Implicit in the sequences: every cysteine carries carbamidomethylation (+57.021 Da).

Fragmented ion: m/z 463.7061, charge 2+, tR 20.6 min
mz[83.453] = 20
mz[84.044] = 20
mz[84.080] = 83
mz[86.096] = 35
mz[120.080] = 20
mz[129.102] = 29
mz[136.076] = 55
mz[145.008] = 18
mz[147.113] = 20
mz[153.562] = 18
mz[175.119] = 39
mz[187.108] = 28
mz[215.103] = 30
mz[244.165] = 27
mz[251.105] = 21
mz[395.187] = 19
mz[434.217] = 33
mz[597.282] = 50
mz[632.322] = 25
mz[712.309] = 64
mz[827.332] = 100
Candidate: VDDYAGMR (prob. 99%)
PTMs: none
Formula: C38H59N11O14S
Monoisotopic mass: 925.3964 Da
Error: +1.4 ppm
Share of listed intensity explained: 53%
Bonds covered: 5 of 7
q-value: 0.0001
Protein: Microtubule associated protein SPM2 (SPM2, S8GR18)
Observed mass: 925.398 Da
Order not fixed by the main ion series: A5-M7
Assignments: 175.119 [y1]; 434.217 [y4]; 597.282 [y5]; 712.309 [y6]; 827.332 [y7]; 215.103 [b2]; 187.108 [a2]; 136.076 [imm(Y)]

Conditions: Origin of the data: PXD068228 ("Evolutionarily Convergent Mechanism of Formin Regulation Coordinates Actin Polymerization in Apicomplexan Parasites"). The analysed material came from Toxoplasma gondii ME49. Bead-bound proteins boiled in reducing buffer, partly separated on 12% Bis-Tris gel, Coomassie-stained, excised, reduced, alkylated, trypsin-digested in gel; 2 h C18 nanoLC on Orbitrap Eclipse, data-dependent HCD MS2. Recorded for this sample: strain: ME49; extract: in-gel tryptic digest. Digestion: trypsin. Instrument used: Orbitrap Eclipse.